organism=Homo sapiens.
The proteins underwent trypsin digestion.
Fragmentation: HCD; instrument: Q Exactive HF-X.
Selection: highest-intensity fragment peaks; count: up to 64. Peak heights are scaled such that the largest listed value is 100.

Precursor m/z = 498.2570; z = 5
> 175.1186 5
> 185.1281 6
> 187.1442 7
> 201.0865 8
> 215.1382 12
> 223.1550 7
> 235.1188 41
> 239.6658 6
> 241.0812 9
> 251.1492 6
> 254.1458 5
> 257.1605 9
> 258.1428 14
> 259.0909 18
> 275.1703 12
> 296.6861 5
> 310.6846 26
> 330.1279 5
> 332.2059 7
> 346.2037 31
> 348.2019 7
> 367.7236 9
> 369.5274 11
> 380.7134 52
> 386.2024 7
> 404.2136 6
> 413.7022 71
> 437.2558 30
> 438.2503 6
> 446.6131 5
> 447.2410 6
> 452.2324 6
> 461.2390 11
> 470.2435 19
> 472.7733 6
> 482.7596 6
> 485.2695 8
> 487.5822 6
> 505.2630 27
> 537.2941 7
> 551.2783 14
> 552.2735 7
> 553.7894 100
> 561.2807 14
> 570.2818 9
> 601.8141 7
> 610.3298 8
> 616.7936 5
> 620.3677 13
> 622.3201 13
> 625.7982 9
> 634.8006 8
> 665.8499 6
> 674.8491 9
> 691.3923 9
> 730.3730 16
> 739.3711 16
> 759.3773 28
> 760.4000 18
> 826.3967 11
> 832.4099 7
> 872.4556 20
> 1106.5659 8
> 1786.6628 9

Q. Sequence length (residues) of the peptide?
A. Number of residues: 21.

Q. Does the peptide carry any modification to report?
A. Yes. Mods: dioxidation on C7.

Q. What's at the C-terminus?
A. Lysine, symbol K.

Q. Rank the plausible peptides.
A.
#1 HRLVNAC[+31.9898]LAEELPHIHAFEQK (good)

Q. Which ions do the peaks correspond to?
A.
y2 +QK: 275.1703
y3 +E: 404.2136
y4 +F: 551.2783
y5 +A: 622.3201
y6 +H: 759.3773
y7 +I: 872.4556
y8^2 +H: 505.2630
y9 +P: 1106.5659
y9^2: 553.7894
y9^3: 369.5274
y10^2 +L: 610.3298
y11^2 +E: 674.8491
y12^2 +E: 739.3711
b5: 620.3677
b5^2: 310.6846
b6 +A: 691.3923
b6^2: 346.2037
b7 +C[+31.9898]: 826.3967
b7^2: 413.7022
b8^2 +L: 470.2435
b10^2 +AE: 570.2818
b11^2 +E: 634.8006
b12^3 +L: 461.2390
y2-H2O: 257.1605
y2-NH3: 258.1428
y3-H2O: 386.2024
y10-NH3^2: 601.8141
y11-H2O^2: 665.8499
y12-H2O^2: 730.3730
b10-H2O^2: 561.2807
b11-H2O^2: 625.7982
int LA: 185.1281
int AE: 201.0865
int HI-CO: 223.1550
int PH: 235.1188
int EE-H2O: 241.0812
int HI: 251.1492
int EE: 259.0909
int AEE: 330.1279
int LPH: 348.2019

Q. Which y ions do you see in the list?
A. y2, y3, y4, y5, y6, y7, y8, y9, y10, y11 and y12.